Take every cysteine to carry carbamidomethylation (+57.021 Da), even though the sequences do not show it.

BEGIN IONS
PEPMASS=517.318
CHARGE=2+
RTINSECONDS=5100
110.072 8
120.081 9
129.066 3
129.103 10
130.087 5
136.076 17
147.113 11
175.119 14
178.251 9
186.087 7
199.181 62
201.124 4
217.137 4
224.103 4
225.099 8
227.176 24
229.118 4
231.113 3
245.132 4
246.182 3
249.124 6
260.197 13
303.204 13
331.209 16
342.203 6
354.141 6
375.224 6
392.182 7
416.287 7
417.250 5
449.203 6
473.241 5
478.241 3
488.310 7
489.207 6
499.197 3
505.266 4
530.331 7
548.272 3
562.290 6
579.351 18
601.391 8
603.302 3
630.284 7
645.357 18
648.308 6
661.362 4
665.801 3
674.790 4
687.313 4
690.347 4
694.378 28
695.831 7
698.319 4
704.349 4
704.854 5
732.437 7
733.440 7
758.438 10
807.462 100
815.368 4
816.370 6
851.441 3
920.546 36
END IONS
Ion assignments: 129.10 is y1-H2O | 130.09 is y1-NH3 | 136.08 is Imm-Y | 147.11 is y1 | 199.18 is a2 | 201.12 is int. LD-CO | 227.18 is b2 | 229.12 is int. LD | 246.18 is y2 | 303.20 is y3 | 342.20 is int. LLD | 392.18 is int. LDY | 416.29 is y4 | 449.20 is int. DYLG | 505.27 is int. LLDY | 579.35 is y5 | 694.38 is y6 | 807.46 is y7 | 920.55 is y8
Best hit: ILLDYLGVK
Estimated confidence: 99%
Alternative assignments: n/a
Mods: none
Chemical formula: C50H84N10O13
Monoisotopic mass: 1032.6219 Da
Bonds covered: 8 of 8
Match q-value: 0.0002
Stretches of unproven order: none
Likely co-fragmented peptide: EFIDLLER (2+, m/z 517.78): 175.12 is y1 | 417.25 is y3 | 530.33 is y4 | 645.36 is y5 | 758.44 is y6

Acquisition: The sample analysed here came from Moorella thermoacetica ATCC 39073. Recorded for this sample: strain: ATCC 39073. The sample was digested using trypsin. Instrument used: Orbitrap Fusion Lumos. Fragmentation used: HCD.